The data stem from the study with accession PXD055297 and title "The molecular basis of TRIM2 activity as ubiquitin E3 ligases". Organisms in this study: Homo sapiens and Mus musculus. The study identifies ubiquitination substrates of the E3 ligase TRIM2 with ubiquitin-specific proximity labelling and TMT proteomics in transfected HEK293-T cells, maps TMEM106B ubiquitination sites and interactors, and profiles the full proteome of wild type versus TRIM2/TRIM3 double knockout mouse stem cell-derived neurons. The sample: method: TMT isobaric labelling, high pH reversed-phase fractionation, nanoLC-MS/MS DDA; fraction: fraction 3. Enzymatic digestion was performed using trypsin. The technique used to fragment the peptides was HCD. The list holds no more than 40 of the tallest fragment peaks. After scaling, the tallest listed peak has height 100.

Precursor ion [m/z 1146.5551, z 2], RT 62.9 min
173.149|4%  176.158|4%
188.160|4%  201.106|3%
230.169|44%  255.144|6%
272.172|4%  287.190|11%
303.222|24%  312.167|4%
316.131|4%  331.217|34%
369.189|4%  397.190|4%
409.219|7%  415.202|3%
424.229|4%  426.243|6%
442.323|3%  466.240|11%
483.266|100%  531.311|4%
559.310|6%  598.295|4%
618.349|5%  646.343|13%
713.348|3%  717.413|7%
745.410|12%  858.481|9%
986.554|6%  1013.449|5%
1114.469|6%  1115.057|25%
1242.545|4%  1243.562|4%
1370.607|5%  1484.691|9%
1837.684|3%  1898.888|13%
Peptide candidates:
* (tmt)-TPMSVLQQTGGSM(ox)MDGPGPR (likely)
* (tmt)-TPMSVLQQTGGSMM(ox)DGPGPR (unlikely)
The peaks do not settle the modification site.
Source protein: Serine/arginine repetitive matrix protein 2 (Srrm2, Q8BTI8); Residues: 2096-2115; Organism: Mus musculus
Assigned peaks (first sequence): 483.266 (y5) | 230.169 (intact tag) | 331.217 (b1) | 303.222 (a1) | 646.343 (b4) | 745.410 (b5) | 466.240 (y5-NH3) | 409.219 (y4-NH3) | 717.413 (a5) | 986.554 (b7) | 426.243 (y4) | 255.144 (y2-NH3) | 559.310 (b3) | 618.349 (a4) | 1370.607 (y14-CH4SO) | 1013.449 (y11-CH4SO) | 531.311 (a3) | 316.131 (int(PMS)) | 312.167 (y3-NH3) | 598.295 (y6) | 272.172 (y2) | 1242.545 (y13-CH4SO) | 415.202 (int(PMSV))